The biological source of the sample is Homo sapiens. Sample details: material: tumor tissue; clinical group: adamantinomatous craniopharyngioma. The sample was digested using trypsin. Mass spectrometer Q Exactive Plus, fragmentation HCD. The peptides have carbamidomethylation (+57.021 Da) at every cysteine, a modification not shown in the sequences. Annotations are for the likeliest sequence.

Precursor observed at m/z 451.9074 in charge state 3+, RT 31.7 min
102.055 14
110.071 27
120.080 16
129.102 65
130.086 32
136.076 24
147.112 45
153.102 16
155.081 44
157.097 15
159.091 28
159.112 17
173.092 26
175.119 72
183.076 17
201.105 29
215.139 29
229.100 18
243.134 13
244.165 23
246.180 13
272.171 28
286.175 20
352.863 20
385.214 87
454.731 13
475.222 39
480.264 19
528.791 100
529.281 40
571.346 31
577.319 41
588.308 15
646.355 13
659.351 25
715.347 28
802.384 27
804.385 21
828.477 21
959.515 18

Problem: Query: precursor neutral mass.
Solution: 1352.700 Da, the result of (m/z minus 1.00728) times 3.

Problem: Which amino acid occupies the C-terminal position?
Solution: Lysine (K)

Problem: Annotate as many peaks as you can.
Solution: a1 at 102.055, y1-H2O at 129.102, y1-NH3 at 130.086, y1 at 147.112, a2 at 173.092, b2-H2O at 183.076, y2 at 246.180, y5²⁺ at 286.175, y9³⁺ at 352.863, y10³⁺ at 385.214, y8²⁺ at 480.264, y9²⁺ at 528.791, y5 at 571.346, y10²⁺ at 577.319, y7 at 828.477, y8 at 959.515

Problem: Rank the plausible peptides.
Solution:
- EAPPMEKPEVVK	confident, 99%